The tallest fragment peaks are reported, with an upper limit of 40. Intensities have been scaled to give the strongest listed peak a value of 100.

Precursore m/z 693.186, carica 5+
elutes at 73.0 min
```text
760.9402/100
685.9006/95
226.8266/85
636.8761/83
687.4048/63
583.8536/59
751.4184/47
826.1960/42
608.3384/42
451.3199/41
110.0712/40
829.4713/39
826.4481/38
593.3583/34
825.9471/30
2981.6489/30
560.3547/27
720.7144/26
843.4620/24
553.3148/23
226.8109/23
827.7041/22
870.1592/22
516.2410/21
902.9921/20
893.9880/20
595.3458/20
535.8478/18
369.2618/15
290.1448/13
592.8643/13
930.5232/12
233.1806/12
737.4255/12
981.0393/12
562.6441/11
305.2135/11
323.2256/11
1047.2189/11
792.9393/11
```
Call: [TMTpro]-K[TMTpro]INSDFGMTTTHFAILQK[TMTpro]PEDR, 99%
Calculated monoisotopic mass: 3460.8958 Da
Intensity explained: 53%
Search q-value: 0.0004
Species: Bdellovibrio bacteriovorus
Precursor neutral mass: 3460.894 Da
Annotated peaks: 290.1448 y2, 516.2410 y4, 595.3458 y7(2+), 687.4048 y9(2+), 760.9402 y10(2+), 829.4713 y11(2+), 553.3148 y11(3+), 930.5232 y13(2+), 981.0393 y14(2+), 369.2618 b1(2+), 583.8536 b5(2+), 685.9006 b7(2+), 751.4184 b8(2+), 902.9921 b11(2+), 720.7144 b14(3+), 792.9393 b9-H2O(2+), 843.4620 b10-H2O(2+), 893.9880 b11-H2O(2+), 110.0712 imm(H), 305.2135 intact tag

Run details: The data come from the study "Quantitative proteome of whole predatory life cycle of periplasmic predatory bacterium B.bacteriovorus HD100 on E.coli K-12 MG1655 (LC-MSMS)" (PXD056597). Source species: Bdellovibrio bacteriovorus HD100. Experimental condition: strain: HD100 and K-12 MG1655; material: cell pellet; genotype: wild type; medium: Ca/HEPES buffer. Protein cleavage by trypsin. Instrument of acquisition: Orbitrap Fusion Lumos.